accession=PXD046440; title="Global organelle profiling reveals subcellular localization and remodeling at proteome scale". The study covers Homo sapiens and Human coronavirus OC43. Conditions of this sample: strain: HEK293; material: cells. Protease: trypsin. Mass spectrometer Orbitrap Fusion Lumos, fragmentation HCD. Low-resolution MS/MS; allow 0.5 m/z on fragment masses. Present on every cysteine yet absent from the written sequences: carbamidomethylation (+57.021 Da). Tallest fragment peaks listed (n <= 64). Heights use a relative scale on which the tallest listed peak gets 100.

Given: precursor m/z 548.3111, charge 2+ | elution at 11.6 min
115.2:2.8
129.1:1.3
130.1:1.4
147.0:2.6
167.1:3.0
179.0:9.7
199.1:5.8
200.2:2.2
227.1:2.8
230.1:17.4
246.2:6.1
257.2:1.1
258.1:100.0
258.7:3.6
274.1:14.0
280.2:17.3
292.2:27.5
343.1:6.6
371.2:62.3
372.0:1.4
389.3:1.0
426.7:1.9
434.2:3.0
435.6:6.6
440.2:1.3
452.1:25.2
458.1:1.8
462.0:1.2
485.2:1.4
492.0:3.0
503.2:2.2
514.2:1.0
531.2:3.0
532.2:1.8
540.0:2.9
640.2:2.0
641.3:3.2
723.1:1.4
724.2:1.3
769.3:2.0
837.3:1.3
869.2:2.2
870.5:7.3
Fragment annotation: 147.0 is y1 +K; 246.2 is y2 +V; 343.1 is y3 +P
Match: EELRQPPVK
Estimated confidence: 90%
Chemical formula: C48H82N14O15
Precursor error: -0.7 ppm
Explained intensity: 4%
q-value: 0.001
Protein: DDB1- and CUL4-associated factor 6 (DCAF6, Q58WW2)
Location: 300-308
Neutral mass: 1094.608 Da